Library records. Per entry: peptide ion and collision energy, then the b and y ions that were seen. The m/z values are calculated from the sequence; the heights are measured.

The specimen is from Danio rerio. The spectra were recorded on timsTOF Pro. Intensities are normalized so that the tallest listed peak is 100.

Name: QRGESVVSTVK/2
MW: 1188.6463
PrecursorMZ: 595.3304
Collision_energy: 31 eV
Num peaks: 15
246.181 60 y2
285.167 31 b2
347.229 31 y3
434.261 100 y4
471.231 34 b4
533.329 15 y5
558.263 35 b5
632.398 26 y6
657.331 75 b6
719.430 29 y7
756.400 72 b7
843.432 37 b8
905.494 17 y9
944.480 20 b9
1043.548 60 b10

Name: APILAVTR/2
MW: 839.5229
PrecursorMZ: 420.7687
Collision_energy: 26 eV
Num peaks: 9
276.167 6 y2
282.181 4 b3
375.235 10 y3
395.265 5 b4
446.272 37 y4
466.302 1 b5
559.356 100 y5
672.440 15 y6
769.493 4 y7

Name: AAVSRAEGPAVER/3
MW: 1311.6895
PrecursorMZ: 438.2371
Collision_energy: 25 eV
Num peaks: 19
304.162 9 y2
329.182 6 b4
403.230 22 y3
474.267 17 y4
485.283 2 b5
492.765 22 y9++
505.275 6 b11++
536.281 38 y10++
556.320 6 b6
571.320 7 y5
585.815 100 y11++
621.333 48 y12++
628.341 5 y6
685.363 2 b7
742.384 13 b8
757.384 9 y7
828.421 7 y8
839.437 7 b9
1071.554 6 y10

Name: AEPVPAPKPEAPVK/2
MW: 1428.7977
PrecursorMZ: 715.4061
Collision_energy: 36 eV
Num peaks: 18
201.087 7 b2
246.181 43 y2
298.140 100 b3
343.234 30 y3
397.208 53 b4
414.271 30 y4
494.261 32 b5
565.298 6 b6
640.366 43 y6
662.351 12 b7
790.446 37 b8
865.514 57 y8
887.499 27 b9
936.551 7 y9
1016.541 6 b10
1033.604 27 y10
1087.578 14 b11
1132.672 14 y11

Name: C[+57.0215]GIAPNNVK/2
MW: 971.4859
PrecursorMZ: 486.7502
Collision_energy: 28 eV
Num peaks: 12
246.181 22 y2
331.143 6 b3
360.224 12 y3
402.181 22 b4
474.267 25 y4
571.320 100 y5
613.276 26 b6
642.357 38 y6
727.319 6 b7
755.441 39 y7
812.462 37 y8
826.388 21 b8

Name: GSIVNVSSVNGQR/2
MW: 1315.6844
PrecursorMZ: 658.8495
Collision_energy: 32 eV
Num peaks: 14
258.145 64 b3
303.178 38 y2
357.213 100 b4
360.199 14 y3
471.256 53 b5
474.242 48 y4
570.325 60 b6
573.310 46 y5
657.357 48 b7
660.342 64 y6
747.374 98 y7
846.443 67 y8
960.486 96 y9
1059.554 22 y10

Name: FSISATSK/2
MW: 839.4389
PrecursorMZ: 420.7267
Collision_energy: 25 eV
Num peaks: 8
234.145 11 y2
235.108 13 b2
335.193 52 y3
406.230 22 y4
435.224 5 b4
493.262 100 y5
606.346 55 y6
693.378 69 y7

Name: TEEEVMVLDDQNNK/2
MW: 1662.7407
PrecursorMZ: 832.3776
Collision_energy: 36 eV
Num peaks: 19
231.098 17 b2
261.156 17 y2
360.140 32 b3
375.199 22 y3
489.183 82 b4
503.257 33 y4
588.251 56 b5
618.284 33 y5
719.292 36 b6
733.311 61 y6
818.360 31 b7
846.395 100 y7
931.444 16 b8
945.464 58 y8
1046.471 11 b9
1076.504 23 y9
1175.573 17 y10
1403.599 6 b12
1517.642 6 b13

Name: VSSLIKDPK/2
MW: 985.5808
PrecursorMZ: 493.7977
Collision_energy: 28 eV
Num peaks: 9
244.166 100 y2
274.140 27 b3
359.193 43 y3
387.224 13 b4
600.372 42 y5
713.456 51 y6
743.430 43 b7
800.488 59 y7
887.520 12 y8

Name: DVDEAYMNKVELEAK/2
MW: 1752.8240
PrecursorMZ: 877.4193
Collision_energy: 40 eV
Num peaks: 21
215.103 40 b2
218.150 74 y2
330.130 50 b3
347.193 38 y3
459.172 58 b4
460.277 36 y4
530.209 100 b5
589.319 46 y5
688.388 36 y6
693.273 28 b6
816.483 28 y7
824.313 9 b7
930.525 44 y8
1061.566 20 y9
1066.451 26 b9
1165.519 9 b10
1224.629 43 y10
1294.562 11 b11
1295.666 28 y11
1407.646 11 b12
1536.689 8 b13

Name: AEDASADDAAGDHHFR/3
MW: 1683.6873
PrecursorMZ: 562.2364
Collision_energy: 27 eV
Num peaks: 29
298.656 29 y4++
316.114 10 b3
322.187 33 y2
356.170 12 y5++
384.680 35 y6++
387.151 44 b4
420.199 30 y7++
455.718 40 y8++
459.246 81 y3
474.183 5 b5
513.231 55 y9++
545.220 22 b6
570.745 31 y10++
596.305 64 y4
606.263 81 y11++
649.779 74 y12++
660.247 5 b7
685.298 93 y13++
711.332 15 y5
742.811 100 y14++
768.354 43 y6
775.274 11 b8
807.332 38 y15++
839.391 23 y7
846.311 26 b9
910.428 17 y8
1025.455 5 y9
1140.482 5 y10
1211.519 20 y11